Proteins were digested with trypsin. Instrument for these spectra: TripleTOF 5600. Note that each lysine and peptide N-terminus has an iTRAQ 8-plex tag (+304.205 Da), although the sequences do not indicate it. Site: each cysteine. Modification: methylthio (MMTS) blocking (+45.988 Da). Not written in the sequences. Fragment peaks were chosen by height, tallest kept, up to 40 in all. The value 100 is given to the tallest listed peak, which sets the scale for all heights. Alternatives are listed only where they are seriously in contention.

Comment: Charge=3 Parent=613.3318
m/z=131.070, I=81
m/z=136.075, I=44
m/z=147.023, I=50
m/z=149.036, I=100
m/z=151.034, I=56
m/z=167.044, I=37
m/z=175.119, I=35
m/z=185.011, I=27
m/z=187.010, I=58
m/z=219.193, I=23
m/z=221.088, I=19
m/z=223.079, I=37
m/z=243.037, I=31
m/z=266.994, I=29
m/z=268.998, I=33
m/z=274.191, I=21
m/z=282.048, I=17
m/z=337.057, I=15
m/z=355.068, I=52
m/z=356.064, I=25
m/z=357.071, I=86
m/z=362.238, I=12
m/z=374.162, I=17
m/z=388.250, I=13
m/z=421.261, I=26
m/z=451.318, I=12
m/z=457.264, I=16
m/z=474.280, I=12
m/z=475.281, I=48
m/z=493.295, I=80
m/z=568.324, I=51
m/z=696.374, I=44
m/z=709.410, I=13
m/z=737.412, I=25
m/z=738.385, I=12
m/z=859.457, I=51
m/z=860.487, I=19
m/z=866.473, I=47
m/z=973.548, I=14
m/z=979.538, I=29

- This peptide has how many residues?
  12 residues.

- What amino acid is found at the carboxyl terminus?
  Arginine (R).

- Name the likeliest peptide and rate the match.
  TSPFELYQFFVR (prob. 0.99)

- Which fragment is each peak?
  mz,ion
136.08,imm Y
175.12,y1
274.19,y2
421.26,y3
475.28,b2-H2O
493.30,b2
568.32,y4
696.37,y5
737.41,b4
859.46,y6
866.47,b5
979.54,b6

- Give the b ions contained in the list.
  b2, b4, b5 and b6.

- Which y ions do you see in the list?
  y1, y2, y3, y4, y5 and y6.

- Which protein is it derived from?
  Tyrosine--tRNA ligase, mitochondrial (YARS2, Q9Y2Z4), residues 297 to 308.